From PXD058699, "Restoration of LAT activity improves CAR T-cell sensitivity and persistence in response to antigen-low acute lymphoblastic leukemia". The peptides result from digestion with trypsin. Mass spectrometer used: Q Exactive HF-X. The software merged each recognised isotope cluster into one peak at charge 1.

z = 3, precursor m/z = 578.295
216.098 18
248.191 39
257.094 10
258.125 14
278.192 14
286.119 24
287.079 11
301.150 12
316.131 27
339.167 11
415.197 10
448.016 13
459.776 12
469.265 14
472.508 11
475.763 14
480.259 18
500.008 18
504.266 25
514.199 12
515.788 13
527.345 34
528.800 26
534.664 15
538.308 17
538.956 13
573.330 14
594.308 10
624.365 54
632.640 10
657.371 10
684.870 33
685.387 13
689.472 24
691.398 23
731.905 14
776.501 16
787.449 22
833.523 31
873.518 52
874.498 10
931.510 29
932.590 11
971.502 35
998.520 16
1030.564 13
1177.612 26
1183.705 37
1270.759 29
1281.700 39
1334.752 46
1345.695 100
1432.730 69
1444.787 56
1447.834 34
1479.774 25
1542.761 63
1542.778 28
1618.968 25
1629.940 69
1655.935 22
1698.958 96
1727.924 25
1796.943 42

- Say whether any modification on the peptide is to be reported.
  Yes, the peptide carries oxidation on M7, a heavy SILAC label on R13, phosphorylation on S14 and a SILAC label on K16.

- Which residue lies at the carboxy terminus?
  K, lysine.

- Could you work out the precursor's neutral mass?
  That works out to 1731.863 Da: (m/z − 1.00728) × 3.

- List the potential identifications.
  TAQSPAM(+15.99)VGSPIR(+6.02)S(+79.97)PK(+4.03) (confidence 0.99)

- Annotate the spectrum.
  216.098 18 unknown
248.191 39 y2
257.094 10 unknown
258.125 14 unknown
278.192 14 unknown
286.119 24 unknown
287.079 11 unknown
301.150 12 b3
316.131 27 internal PAM(+15.99)
339.167 11 unknown
415.197 10 y3
448.016 13 unknown
459.776 12 unknown
469.265 14 unknown
472.508 11 unknown
475.763 14 unknown
480.259 18 unknown
500.008 18 unknown
504.266 25 unknown
514.199 12 unknown
515.788 13 y9++
527.345 34 unknown
528.800 26 unknown
534.664 15 unknown
538.308 17 unknown
538.956 13 unknown
573.330 14 unknown
594.308 10 unknown
624.365 54 y12-H3PO4++
632.640 10 unknown
657.371 10 unknown
684.870 33 unknown
685.387 13 unknown
689.472 24 y6-H3PO4
691.398 23 unknown
731.905 14 y14-H3PO4++
776.501 16 y7-H3PO4
787.449 22 y6
833.523 31 y8-H3PO4
873.518 52 unknown
874.498 10 unknown
931.510 29 y8
932.590 11 y9-H3PO4
971.502 35 unknown
998.520 16 unknown
1030.564 13 y9
1177.612 26 y10
1183.705 37 unknown
1270.759 29 unknown
1281.700 39 y12-CH4SO
1334.752 46 y13-H3PO4
1345.695 100 y12
1432.730 69 y13
1444.787 56 unknown
1447.834 34 unknown
1479.774 25 unknown
1542.761 63 unknown
1542.778 28 y14-H2O
1618.968 25 unknown
1629.940 69 unknown
1655.935 22 unknown
1698.958 96 unknown
1727.924 25 unknown
1796.943 42 unknown